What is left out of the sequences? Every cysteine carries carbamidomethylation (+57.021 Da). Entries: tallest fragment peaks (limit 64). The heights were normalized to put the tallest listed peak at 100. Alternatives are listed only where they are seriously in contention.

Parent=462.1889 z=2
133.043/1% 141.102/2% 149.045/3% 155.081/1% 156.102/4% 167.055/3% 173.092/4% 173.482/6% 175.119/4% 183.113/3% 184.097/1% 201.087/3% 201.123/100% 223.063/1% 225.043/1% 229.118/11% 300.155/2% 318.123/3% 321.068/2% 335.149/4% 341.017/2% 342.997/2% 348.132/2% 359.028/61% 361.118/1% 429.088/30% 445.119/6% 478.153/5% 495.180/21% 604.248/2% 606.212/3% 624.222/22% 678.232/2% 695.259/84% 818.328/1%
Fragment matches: 133.04: imm. C(cam) | 173.09: int AE-CO | 175.12: y1 | 201.09: int AE | 201.12: a2 | 229.12: b2 | 300.16: b3 | 318.12: y2-NH3 | 321.07: int CC | 335.15: y2 | 348.13: y5++ | 361.12: int AEC | 478.15: y3-NH3 | 495.18: y3 | 606.21: y4-H2O | 624.22: y4 | 678.23: y5-NH3 | 695.26: y5
Best match: DIAECCR (0.99)
Modified residues: only the fixed ones; Elemental formula: C34H58N12O14S2; Calculated monoisotopic mass: 922.3637 Da; Mass error: -0.5 ppm; Matched intensity: 67%; Backbone bonds with an ion: 5 of 6; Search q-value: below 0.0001; From protein: Adenosine kinase (CHLRE_03g204601v5, A0A2K3DZ72); Species: Chlamydomonas reinhardtii

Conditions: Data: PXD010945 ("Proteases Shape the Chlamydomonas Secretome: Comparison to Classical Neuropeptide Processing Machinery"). Source organism: Chlamydomonas reinhardtii. Conditions of this sample: material: soluble secretome of mating gametes; extract: SDS-PAGE gel slice, tryptic digest. The protease used was trypsin. Fragmentation: HCD; instrument: Orbitrap Fusion.